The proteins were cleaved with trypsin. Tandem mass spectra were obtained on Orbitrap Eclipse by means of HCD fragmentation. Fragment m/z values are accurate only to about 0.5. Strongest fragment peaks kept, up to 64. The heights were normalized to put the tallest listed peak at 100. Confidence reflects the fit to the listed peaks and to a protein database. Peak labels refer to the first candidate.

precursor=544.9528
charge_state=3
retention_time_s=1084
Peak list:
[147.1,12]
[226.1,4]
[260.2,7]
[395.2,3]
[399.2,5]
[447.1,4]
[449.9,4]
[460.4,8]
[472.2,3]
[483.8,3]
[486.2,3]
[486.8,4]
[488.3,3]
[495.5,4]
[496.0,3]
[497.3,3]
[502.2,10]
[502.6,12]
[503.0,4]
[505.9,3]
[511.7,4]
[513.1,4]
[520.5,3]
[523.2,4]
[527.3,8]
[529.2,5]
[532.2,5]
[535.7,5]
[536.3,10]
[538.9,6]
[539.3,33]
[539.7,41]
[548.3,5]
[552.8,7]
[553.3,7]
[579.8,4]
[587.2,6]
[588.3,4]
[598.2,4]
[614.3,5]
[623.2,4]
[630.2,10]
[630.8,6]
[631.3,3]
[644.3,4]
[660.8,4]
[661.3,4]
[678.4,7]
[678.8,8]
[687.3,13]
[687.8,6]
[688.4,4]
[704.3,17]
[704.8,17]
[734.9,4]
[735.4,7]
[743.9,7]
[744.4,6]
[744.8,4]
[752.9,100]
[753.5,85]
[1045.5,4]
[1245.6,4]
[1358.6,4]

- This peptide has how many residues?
  14 residues.

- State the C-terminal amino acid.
  Lysine, K.

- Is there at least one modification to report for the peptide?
  None.

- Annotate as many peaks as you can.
  y1 +K at 147.1, y2 +L at 260.2, y4 +IS at 460.4, y8++ at 488.3, y9++ +E at 552.8, y11++ +SE at 660.8, y12++ +S at 704.3, y13++ +P at 752.9, y13+++ at 502.6, b2 +KP at 226.1, b5 +SSE at 529.2, b8++ +ERE at 472.2, b10++ +TE at 587.2, b12++ +IS at 687.3, a6 at 630.2, b12-NH3++ or b12-H2O++ at 678.8, p-H2O+++ at 539.3

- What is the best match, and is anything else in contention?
  KPSSEERETEISLK [secure, 99%]

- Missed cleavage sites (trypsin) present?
  Yes, 1: after R7.